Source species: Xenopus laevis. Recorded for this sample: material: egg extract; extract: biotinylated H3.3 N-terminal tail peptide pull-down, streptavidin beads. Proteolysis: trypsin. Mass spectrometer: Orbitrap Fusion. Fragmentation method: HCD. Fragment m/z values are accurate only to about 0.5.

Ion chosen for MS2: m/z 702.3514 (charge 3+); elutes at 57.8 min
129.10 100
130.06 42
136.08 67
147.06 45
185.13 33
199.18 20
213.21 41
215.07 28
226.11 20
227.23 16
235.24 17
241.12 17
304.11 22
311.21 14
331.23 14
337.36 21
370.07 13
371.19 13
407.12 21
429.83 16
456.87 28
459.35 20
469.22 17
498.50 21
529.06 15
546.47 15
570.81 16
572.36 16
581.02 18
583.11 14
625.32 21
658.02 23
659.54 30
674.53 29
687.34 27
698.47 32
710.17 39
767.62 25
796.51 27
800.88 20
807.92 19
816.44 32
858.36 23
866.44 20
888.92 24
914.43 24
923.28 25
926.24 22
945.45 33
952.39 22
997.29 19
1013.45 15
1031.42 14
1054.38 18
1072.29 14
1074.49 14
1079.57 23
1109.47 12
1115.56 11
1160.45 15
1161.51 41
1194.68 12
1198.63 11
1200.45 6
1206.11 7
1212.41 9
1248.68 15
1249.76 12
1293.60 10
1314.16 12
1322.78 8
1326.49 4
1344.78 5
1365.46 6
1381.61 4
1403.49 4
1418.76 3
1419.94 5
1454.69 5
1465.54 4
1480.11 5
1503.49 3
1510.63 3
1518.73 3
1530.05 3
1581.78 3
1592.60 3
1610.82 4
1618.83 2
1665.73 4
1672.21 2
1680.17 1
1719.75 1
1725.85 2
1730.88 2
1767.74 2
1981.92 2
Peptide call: KFGYVDFSSEEEVEKALK
Confidence: very strong, 99%
Close rivals: n/a
Chemical formula: C96H145N21O32 | Theoretical neutral mass: 2104.0365 Da | Precursor mass error: -1.9 ppm | Share of listed intensity explained: 42% | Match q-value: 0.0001 | Measured neutral mass: 2104.032 Da | Residues the ladder does not order: F2-V5, V13-E14
Marked peaks: 147.06 y1; 331.23 y3; 459.35 y4; 687.34 y6; 816.44 y7; 945.45 y8; 1074.49 y9; 1161.51 y10; 1248.68 y11; 625.32 y11^2; 698.47 y12^2; 1510.63 y13; 659.54 y17^3; 1031.42 b9; 1160.45 b10; 923.28 b16^2; 129.10 y1-H2O; 796.51 y14-H2O^2; 1013.45 b9-H2O; 914.43 b16-H2O^2; 572.36 y10-H2O^2 or b10-NH3^2; 581.02 b10^2 or y10^2; 710.17 b12^2 or b6; 136.08 imm. Y; 1249.76 y11 M+1